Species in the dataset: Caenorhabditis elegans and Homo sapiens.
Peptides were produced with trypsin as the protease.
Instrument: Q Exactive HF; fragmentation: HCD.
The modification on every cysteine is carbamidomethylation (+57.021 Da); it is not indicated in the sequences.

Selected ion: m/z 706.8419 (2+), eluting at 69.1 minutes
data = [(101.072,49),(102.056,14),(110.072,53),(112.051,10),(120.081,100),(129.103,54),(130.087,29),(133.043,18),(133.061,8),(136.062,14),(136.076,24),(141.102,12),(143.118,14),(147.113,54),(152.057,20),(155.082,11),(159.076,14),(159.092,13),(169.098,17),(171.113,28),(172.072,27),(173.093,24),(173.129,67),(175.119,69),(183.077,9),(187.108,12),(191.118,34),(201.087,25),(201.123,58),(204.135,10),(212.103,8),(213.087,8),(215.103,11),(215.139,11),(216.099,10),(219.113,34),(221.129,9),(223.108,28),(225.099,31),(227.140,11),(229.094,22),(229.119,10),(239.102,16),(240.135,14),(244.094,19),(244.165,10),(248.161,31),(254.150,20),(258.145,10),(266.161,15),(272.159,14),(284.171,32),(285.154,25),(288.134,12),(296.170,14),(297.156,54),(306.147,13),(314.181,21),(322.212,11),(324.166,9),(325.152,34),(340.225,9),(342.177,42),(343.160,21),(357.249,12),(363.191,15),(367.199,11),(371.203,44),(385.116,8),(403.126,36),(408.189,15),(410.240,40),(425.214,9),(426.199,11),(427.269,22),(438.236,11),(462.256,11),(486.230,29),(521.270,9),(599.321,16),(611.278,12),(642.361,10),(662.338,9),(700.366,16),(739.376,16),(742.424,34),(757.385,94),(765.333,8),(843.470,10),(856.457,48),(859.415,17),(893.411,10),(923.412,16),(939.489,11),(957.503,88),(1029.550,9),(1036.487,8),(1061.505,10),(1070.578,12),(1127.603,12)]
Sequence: FASALNM[Oxidation]EAVDTK (prob. 99%)
Modifications: oxidation on M7 | Elemental formula: C60H97N15O22S | Calculated mass: 1411.6653 Da | Matched intensity: 19% | Protein: Carboxylesterase type B domain-containing protein (cest-25, Q9BL43) | Measured neutral mass: 1411.669 Da | Residues whose order the peaks leave open: F1-A2, A4-L5, N6-M7, E8-A9
Annotated peaks: 120.081 [immonium F] | 129.103 [y1-H2O] | 147.113 [y1] | 219.113 [b2] | 191.118 [a2] | 248.161 [y2] | 130.087 [y1-NH3] | 859.415 [y8-CH4SO] | 923.412 [y8] | 363.191 [y3] | 102.056 [immonium E] | 306.147 [b3] | 288.134 [b3-H2O] | 462.256 [y4] | 662.338 [y6]